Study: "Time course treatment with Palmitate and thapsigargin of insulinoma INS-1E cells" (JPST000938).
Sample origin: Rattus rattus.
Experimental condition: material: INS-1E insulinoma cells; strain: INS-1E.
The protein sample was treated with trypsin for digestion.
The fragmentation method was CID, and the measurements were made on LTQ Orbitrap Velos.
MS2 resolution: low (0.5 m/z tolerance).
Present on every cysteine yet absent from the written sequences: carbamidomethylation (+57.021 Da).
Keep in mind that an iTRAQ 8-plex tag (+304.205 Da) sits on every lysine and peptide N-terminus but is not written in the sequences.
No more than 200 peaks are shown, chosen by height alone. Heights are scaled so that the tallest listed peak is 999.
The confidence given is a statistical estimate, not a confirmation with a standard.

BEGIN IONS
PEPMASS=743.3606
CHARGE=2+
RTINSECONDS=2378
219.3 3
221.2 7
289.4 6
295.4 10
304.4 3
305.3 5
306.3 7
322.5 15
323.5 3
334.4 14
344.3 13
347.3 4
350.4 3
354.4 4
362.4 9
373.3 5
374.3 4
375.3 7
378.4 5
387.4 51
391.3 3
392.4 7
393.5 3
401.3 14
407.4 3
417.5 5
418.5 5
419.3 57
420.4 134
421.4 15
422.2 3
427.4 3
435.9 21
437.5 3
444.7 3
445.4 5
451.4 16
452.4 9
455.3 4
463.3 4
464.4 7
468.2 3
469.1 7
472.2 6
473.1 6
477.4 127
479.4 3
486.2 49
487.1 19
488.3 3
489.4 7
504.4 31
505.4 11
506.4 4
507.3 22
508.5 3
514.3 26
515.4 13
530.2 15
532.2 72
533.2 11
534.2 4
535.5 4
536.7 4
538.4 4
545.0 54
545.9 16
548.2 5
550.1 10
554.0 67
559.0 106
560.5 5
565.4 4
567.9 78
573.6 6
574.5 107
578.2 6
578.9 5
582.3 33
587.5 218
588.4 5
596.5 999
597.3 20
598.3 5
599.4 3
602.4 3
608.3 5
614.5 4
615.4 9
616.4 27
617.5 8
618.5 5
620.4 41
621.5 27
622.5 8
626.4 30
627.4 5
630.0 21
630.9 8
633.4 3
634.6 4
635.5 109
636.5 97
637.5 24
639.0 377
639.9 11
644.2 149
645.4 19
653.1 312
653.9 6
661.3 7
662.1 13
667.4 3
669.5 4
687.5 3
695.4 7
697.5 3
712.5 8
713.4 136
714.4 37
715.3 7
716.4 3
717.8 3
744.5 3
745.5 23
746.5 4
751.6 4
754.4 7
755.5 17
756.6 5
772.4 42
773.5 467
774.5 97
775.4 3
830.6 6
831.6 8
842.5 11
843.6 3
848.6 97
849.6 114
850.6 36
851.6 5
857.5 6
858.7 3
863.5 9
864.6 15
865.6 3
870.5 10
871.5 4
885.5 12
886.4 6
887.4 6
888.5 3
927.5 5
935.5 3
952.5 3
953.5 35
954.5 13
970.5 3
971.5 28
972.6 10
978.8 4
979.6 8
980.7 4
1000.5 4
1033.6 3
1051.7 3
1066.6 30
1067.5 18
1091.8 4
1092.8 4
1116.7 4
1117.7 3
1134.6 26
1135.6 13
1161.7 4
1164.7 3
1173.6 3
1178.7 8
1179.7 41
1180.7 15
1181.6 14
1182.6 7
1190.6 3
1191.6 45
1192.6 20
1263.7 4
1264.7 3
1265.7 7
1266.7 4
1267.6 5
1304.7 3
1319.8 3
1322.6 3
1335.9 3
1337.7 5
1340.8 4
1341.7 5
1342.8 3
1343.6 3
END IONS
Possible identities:
#1 DSHEPTYGIY | near certain
Molecular formula: C60[13C]7H96N15[15N]O22
Calculated mass: 1484.7090 Da
Intensity explained: 56%
Cleavages seen: 8 of 9
Neutral mass: 1484.707 Da
Order taken from the database: H3-E4
Fragment assignments: 420.4 -> b1; 421.4 -> b1 13C; 435.9 -> b5²⁺; 477.4 -> b6-H2O²⁺; 507.3 -> b2; 508.5 -> b2 13C; 559.0 -> b7-H2O²⁺; 567.9 -> b7²⁺; 587.5 -> b8-H2O²⁺; 596.5 -> b8²⁺; 626.4 -> b3-H2O; 627.4 -> b3-H2O 13C; 644.2 -> b3 or b9-H2O²⁺; 653.1 -> b9²⁺; 713.4 -> y6; 714.4 -> y6 13C; 745.5 -> a4; 773.5 -> b4; 774.5 -> b4 13C; 953.5 -> b6-H2O; 954.5 -> b6-H2O 13C; 971.5 -> b6; 972.6 -> b6 13C; 1066.6 -> y9; 1067.5 -> y9 13C; 1134.6 -> b7; 1135.6 -> b7 13C; 1191.6 -> b8; 1192.6 -> b8 13C